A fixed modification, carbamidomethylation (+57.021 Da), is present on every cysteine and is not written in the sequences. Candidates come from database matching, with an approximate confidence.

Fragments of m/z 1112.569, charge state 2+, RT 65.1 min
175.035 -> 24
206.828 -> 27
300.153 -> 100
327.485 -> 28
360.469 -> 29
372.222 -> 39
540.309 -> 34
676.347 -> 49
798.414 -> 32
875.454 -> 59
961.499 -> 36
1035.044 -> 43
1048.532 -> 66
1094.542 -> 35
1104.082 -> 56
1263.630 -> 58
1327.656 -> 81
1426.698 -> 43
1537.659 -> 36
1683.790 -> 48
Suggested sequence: LGELKEQYSTSLAQSEAELK
ID confidence: strong, 90%
Other possibilities: none in contention
Modifications: none
Molecular formula: C96H158N24O36
Calculated mass: 2223.1271 Da
Intensity explained: 50%
Cleavages seen: 7 of 19
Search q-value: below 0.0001
Source protein: Microtubule-actin cross-linking factor 1, isoforms 1/2/3/4/5 (MACF1, Q9UPN3)
Residues: 3856-3875
Precursor neutral mass: 2223.123 Da
Stretches of unproven order: L1-E3, L4-K5, E6-Q7, T10-L12, A13-Q14, S15-K20
Matched peaks: y6 (676.347), y8 (875.454), y12 (1263.630), y13 (1426.698), y15 (1683.790), b3 (300.153), b8 (961.499), b9 (1048.532)

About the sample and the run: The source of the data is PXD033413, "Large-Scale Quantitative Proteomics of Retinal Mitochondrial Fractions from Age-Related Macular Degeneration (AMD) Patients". Taxonomy: Homo sapiens. Proteolytic enzyme: trypsin. Instrument of acquisition: Orbitrap Fusion Lumos.